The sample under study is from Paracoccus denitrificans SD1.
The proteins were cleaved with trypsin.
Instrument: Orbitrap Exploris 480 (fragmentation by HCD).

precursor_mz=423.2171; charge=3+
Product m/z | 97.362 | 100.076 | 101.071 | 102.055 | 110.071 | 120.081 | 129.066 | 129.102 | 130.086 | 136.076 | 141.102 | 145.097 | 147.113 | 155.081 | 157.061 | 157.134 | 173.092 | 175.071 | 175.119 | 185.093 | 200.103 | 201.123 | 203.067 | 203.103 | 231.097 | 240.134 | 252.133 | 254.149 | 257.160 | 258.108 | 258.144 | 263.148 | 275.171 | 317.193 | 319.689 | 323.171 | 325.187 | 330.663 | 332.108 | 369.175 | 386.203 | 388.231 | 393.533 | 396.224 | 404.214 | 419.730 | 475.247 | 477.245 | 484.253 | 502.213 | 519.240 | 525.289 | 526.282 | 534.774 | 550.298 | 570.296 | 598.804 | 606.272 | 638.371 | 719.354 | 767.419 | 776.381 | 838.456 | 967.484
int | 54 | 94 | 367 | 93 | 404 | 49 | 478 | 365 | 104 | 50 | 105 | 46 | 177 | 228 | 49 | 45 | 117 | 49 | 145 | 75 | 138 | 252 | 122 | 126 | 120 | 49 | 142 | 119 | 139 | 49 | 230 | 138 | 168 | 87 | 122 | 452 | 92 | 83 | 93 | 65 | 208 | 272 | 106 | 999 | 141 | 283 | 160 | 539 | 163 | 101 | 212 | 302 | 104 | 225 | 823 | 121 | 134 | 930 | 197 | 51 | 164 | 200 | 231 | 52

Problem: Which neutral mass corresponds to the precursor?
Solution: From (m/z − 1.00728) × 3 we get 1266.629 Da.

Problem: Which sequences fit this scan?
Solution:
- AGATEAELHAAAR (99%)

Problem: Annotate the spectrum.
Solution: y1 175.12, y3 317.19, y4 388.23, y5 525.29, y5^2+ 263.15, y6 638.37, y6^2+ 319.69, y7 767.42, y8 838.46, y8^2+ 419.73, y9 967.48, y9^2+ 484.25, y10^2+ 534.77, y11^2+ 570.30, y12^2+ 598.80, b2 129.07, b3 200.10, y9-H2O^2+ 475.25, a2 101.07, Imm-E 102.06, Imm-H 110.07

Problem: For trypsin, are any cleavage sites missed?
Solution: There are none.

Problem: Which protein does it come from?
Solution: ABC transporter related protein (Pden_1493, A1B249), residues 452 to 464.